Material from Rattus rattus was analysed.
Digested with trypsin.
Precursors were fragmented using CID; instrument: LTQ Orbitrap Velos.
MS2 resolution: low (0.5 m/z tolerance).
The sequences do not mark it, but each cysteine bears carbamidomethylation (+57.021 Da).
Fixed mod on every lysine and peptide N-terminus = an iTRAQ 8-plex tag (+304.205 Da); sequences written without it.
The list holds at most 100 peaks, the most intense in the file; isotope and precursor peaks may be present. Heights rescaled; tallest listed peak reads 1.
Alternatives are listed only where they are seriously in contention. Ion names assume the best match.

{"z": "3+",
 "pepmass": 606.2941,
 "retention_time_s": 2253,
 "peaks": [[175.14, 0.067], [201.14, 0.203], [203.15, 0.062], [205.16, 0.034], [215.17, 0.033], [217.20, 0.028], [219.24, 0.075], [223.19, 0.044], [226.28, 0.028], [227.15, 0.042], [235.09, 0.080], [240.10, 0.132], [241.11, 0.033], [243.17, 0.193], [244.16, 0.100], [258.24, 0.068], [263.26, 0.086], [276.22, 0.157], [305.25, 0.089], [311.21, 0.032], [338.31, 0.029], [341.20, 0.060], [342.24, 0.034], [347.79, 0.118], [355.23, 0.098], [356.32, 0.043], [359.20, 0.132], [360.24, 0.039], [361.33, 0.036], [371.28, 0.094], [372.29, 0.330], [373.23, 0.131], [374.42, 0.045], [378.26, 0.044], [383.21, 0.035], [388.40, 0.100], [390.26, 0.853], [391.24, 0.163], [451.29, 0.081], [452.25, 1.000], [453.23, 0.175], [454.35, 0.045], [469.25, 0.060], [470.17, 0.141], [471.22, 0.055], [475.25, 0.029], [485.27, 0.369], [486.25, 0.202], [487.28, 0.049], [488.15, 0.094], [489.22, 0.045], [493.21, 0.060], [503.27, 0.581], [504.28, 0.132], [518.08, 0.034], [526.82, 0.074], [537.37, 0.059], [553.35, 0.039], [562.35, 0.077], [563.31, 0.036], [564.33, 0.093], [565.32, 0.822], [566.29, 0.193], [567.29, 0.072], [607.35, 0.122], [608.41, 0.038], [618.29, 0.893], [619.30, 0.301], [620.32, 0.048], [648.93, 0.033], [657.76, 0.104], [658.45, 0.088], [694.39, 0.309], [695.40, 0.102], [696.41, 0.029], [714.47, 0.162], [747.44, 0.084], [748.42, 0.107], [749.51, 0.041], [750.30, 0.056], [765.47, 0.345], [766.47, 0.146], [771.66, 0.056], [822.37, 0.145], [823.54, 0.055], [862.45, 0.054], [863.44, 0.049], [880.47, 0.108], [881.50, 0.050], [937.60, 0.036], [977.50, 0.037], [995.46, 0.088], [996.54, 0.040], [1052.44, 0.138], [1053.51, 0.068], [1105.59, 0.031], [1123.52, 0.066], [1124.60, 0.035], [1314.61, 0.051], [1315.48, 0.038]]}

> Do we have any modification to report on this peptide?
Yep: oxidation on M1.

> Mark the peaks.
y1 (175.14); y2 (276.22); y3 (390.26); y4 (503.27); y5 (618.29); y6 (765.47); y6(2+) (383.21); y7 (880.47); y8 (995.46); y9 (1123.52); y9(2+) (562.35); b1 (452.25); b2 (565.32); b3 (694.39); b3(2+) (347.79); b5 (937.60); b6 (1052.44); b6(2+) (526.82); b8 (1314.61); b8(2+) (657.76); b9(2+) (714.47); y2-H2O (258.24); y4-H2O (485.27); y7-H2O (862.45); a2 (537.37); b4 or b11(2+) (822.37); y3+i (391.24); b1+i (453.23); y4+i (504.28); b2+i (566.29); y5+i (619.30); b3+i (695.40); y6+i (766.47); y7+i (881.50); y8+i (996.54); b6+i (1053.51); y9+i (1124.60); b8+i (1315.48)

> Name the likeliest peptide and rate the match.
M(ox)IEQDDFDINTR - near certain, 99%

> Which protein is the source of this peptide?
Bifunctional UDP-N-acetylglucosamine 2-epimerase/N-acetylmannosamine kinase (Gne, O35826, Rattus norvegicus), residues 60 to 71.

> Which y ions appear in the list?
y1, y2, y3, y4, y5, y6, y7, y8 and y9.

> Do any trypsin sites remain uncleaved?
No, none.

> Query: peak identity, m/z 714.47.
The ion b9(2+) accounts for m/z 714.47: the first 9 residues (MIEQDDFDI), charge 2+.